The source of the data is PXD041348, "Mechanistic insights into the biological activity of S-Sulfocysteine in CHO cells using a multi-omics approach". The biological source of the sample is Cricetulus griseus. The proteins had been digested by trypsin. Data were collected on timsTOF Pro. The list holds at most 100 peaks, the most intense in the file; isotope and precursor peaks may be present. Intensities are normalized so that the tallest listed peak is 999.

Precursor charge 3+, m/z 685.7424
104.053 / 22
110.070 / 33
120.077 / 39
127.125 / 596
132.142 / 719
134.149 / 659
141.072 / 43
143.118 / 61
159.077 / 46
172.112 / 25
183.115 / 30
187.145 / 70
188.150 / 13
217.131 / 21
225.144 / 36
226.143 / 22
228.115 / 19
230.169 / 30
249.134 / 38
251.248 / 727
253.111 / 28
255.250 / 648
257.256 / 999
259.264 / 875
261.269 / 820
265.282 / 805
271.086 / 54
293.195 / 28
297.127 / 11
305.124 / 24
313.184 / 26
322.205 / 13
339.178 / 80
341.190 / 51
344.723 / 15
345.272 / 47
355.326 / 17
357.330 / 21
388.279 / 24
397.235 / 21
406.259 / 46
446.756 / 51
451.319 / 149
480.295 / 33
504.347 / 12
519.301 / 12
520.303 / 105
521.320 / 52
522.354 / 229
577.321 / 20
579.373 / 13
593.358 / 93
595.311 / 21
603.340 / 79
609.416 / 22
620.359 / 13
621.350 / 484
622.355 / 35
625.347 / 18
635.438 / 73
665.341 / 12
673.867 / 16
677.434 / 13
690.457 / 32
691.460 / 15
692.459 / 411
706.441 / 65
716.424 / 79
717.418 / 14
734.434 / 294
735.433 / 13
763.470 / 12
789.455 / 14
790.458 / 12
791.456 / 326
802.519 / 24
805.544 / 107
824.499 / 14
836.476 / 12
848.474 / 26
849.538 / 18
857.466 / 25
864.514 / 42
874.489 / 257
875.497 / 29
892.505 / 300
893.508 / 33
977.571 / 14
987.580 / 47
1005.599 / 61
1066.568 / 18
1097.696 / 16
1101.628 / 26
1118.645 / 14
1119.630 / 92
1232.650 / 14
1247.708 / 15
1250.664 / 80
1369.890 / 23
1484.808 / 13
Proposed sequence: [TMTpro]-TNTIGTLNMLGLAK[TMTpro] (confidence 99%)
Chemical formula: C78[13C]14H161N19[15N]4O26S
Bonds covered: 12 of 13
Measured neutral mass: 2054.205 Da
Order not fixed by the main ion series: L7-N8
Fragment assignments: 451.319 (y1) | 522.354 (y2) | 635.438 (y3) | 692.459 (y4) | 805.544 (y5) | 406.259 (b1) | 520.303 (b2) | 621.350 (b3) | 734.434 (b4) | 791.456 (b5) | 892.505 (b6) | 1119.630 (b8) | 1250.664 (b9) | 504.347 (y2-H2O) | 603.340 (b3-H2O) | 716.424 (b4-H2O) | 874.489 (b6-H2O) | 987.580 (b7-H2O) | 1101.628 (b8-H2O) | 1232.650 (b9-H2O) | 593.358 (a3) | 706.441 (a4) | 104.053 (immonium M) | 127.125 (reporter ion) | 132.142 (reporter ion) | 134.149 (reporter ion) | 622.355 (b3 isotope) | 735.433 (b4 isotope) | 875.497 (b6-H2O isotope) | 893.508 (b6 isotope)